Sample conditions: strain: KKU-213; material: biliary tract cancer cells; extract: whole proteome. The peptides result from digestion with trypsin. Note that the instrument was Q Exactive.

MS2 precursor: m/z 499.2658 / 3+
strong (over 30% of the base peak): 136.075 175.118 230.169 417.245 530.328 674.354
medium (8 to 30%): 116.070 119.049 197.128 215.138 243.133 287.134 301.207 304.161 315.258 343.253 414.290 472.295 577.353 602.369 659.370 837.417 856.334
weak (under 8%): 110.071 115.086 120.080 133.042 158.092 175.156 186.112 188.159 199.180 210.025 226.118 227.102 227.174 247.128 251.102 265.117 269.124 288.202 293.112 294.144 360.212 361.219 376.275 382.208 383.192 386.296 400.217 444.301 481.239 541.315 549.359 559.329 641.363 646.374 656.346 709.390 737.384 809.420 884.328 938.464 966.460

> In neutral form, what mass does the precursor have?
It is 1494.776 Da, since (m/z − 1.00728) × 3 gives that value.

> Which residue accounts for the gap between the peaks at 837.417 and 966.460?
A difference of 129.043 is observed; it matches glutamate (E), residue mass 129.043.

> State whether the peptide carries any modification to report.
Yes, it bears a TMT 6/10/11-plex tag on the N-terminus.

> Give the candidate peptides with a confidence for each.
(+229.16)-LESDYEILER (99%)

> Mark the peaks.
136.075: imm(Y), 158.092: y1-NH3, 175.118: y1, 199.180: IL-CO internal, 215.138: EI-CO internal, 227.174: IL internal, 230.169: whole tag, 243.133: EI internal, 265.117: YE-CO internal, 287.134: y2-NH3, 293.112: YE internal, 304.161: y2, 315.258: a1, 343.253: b1, 400.217: y3-NH3, 417.245: y3, 444.301: a2, 472.295: b2, 530.328: y4, 541.315: b3-H2O, 559.329: b3, 641.363: y5-H2O, 656.346: b4-H2O, 659.370: y5, 674.354: b4, 809.420: a5, 837.417: b5, 938.464: a6, 966.460: b6

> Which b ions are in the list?
b1, b2, b3, b4, b5 and b6.

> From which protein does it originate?
Isoleucine--tRNA ligase, cytoplasmic (IARS1, P41252), residues 269 to 278.